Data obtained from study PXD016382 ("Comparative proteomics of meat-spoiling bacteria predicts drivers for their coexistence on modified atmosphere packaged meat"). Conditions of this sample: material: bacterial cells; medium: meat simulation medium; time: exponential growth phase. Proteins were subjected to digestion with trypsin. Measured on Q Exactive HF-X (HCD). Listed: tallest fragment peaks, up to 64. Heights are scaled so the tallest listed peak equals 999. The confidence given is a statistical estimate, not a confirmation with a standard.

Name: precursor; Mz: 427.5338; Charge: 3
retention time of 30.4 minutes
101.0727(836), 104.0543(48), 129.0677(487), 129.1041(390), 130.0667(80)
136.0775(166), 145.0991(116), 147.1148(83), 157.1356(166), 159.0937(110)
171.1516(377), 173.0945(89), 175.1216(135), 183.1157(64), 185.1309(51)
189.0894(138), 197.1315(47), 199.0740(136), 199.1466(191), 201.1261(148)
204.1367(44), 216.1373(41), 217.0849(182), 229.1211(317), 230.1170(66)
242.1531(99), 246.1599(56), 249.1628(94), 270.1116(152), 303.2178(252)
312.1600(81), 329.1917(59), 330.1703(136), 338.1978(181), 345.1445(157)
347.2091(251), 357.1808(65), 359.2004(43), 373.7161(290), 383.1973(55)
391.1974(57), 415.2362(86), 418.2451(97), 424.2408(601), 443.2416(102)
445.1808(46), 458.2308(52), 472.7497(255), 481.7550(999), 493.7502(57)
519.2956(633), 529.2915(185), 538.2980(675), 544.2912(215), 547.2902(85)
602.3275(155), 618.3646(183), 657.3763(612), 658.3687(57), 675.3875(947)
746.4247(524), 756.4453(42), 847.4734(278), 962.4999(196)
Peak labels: 175.1216 y1, 246.1599 y2, 347.2091 y3, 216.1373 b2, 329.1917 y3-H2O, 445.1808 b4-NH3, 104.0543 immonium M, 159.0937 immonium W
First choice: SKMDDNGWTAR
Confidence: high, 90%
Mods: none
Chemical formula: C52H81N17O19S
Monoisotopic mass: 1279.5615 Da
Precursor error: +14.1 ppm
Intensity explained: 5%
Observed mass: 1279.580 Da
Order taken from the database: S1-K2, M3-W8